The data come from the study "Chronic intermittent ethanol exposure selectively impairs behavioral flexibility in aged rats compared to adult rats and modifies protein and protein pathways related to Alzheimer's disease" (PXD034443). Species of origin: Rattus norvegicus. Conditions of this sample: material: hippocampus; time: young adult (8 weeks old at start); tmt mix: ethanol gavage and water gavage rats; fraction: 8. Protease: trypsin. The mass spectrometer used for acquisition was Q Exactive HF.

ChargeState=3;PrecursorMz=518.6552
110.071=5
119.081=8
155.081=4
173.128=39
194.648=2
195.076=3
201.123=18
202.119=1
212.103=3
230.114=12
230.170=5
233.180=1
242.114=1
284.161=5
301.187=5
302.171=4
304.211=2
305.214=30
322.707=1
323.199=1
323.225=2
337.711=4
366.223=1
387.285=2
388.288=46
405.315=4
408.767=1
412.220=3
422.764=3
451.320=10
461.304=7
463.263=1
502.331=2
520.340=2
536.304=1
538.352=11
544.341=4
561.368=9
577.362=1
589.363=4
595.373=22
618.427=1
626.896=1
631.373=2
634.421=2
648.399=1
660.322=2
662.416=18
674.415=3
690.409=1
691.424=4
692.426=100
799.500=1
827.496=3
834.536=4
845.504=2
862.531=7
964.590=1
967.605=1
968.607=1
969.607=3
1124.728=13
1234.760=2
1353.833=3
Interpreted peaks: 155.081 internal-PG, 173.128 a2, 201.123 b2, 202.119 internal-TQ-CO, 212.103 internal-TQ-H2O, 230.114 internal-TQ, 242.114 internal-PGS, 284.161 b3-H2O, 302.171 b3, 305.214 tag ion, 337.711 y4-H2O 2+, 412.220 b4-H2O, 422.764 b5-H2O 2+, 451.320 y1, 520.340 y2-H2O, 538.352 y2, 561.368 internal-QK[+304.2071], 577.362 y3-H2O, 595.373 y3, 626.896 y6 2+, 662.416 internal-TQK[+304.2071], 674.415 y4-H2O, 692.426 y4, 834.536 a5, 845.504 b5-NH3, 862.531 b5, 1124.728 y5, 1353.833 y7
Possible sequences:
1. SLTQK[+304.2071]PGSK[+304.2071], 99%
Modifications: a TMTpro tag on K5 and a TMTpro tag on K9
Molecular formula: C56[13C]14H122N14[15N]4O20
Calculated monoisotopic mass: 1552.9434 Da
Precursor mass error: +0.2 ppm
Explained intensity: 71%
Backbone bonds with an ion: 7 of 8
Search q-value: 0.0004
Protein: Regulating synaptic membrane exocytosis protein 1 (Rims1, Q9JIR4)
Precursor neutral mass: 1552.944 Da